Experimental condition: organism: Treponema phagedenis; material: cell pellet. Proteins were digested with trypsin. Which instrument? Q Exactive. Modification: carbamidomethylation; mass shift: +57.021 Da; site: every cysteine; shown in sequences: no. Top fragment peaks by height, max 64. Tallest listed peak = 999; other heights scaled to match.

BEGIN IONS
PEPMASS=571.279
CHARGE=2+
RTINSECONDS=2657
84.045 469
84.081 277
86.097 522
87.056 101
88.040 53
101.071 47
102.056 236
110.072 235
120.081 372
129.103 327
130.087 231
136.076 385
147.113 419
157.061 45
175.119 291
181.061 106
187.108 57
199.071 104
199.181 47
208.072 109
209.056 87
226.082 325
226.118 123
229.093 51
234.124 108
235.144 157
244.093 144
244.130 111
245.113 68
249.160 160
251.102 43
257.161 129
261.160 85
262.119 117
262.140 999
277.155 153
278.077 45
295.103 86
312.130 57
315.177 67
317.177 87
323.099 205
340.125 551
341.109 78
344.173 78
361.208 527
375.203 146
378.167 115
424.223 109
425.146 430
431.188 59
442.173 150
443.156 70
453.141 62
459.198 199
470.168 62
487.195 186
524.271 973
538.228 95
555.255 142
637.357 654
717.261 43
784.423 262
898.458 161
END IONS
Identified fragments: y1 147.113; y2 262.140; y3 361.208; y4 524.271; y5 637.357; y6 784.423; b2 244.093; y1-H2O 129.103; y1-NH3 130.087; y2-H2O 244.130; y2-NH3 245.113; b2-H2O 226.082; b3-H2O 340.125; b3-NH3 341.109; b4-H2O 487.195; a1 102.056; internal-NN 229.093; internal-NF-CO 234.124; internal-LY-CO 249.160; internal-FL 261.160; internal-NF 262.119; internal-LY 277.155; internal-NFL 375.203; internal-YVD 378.167; internal-FLY 424.223; Imm-E-H2O 84.045; Imm-K-NH3 84.081; Imm-L/I 86.097; Imm-N 87.056; Imm-D 88.040; Imm-F 120.081; Imm-Y 136.076
First choice: ENNFLYVDK
Estimated confidence: high
Other possibilities: none close
Modifications: none
Share of listed intensity explained: 72%
Bonds covered: 7 of 8
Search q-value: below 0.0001
From protein: AAA-ATPase-like domain-containing protein (TPHV1_40173, A0A0B7H0A8)
Precursor neutral mass: 1140.543 Da
Stretches of unproven order: E1-N2